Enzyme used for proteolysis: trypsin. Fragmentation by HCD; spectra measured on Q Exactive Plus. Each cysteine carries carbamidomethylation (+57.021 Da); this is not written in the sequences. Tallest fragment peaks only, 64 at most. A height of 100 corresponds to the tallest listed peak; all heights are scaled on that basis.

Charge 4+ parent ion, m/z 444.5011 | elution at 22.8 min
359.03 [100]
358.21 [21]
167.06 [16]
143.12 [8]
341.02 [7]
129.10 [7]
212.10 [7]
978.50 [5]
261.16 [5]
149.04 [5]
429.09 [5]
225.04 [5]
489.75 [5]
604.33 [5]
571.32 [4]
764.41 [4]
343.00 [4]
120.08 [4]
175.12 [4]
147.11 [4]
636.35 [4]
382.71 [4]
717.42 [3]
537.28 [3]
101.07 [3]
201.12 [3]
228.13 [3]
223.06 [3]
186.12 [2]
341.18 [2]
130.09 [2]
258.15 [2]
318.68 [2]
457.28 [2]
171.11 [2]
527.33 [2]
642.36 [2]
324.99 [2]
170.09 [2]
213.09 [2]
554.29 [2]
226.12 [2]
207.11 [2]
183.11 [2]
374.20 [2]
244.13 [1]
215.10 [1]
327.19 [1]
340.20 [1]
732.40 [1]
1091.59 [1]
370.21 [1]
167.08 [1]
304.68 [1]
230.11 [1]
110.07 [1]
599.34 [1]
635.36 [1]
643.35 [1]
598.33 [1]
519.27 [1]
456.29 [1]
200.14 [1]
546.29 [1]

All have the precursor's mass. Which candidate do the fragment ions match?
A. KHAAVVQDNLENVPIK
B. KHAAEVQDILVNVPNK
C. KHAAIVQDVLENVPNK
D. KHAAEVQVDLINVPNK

D, namely KHAAEVQVDLINVPNK. How many b and y ions does each candidate match? 1 for A, 10 for B, 5 for C and 14 for D.

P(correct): 99%
Fragment annotation: 147.11 y1 | 261.16 y2 | 358.21 y3 | 457.28 y4 | 571.32 y5 | 537.28 b5 | 636.35 b6 | 318.68 b6^2 | 764.41 b7 | 382.71 b7^2 | 978.50 b9 | 489.75 b9^2 | 1091.59 b10 | 546.29 b10^2 | 129.10 y1-H2O | 130.09 y1-NH3 | 244.13 y2-NH3 | 340.20 y3-H2O | 341.18 y3-NH3 | 554.29 y5-NH3 | 519.27 b5-H2O | 374.20 b7-NH3^2 | 101.07 imm(Q) | 110.07 imm(H)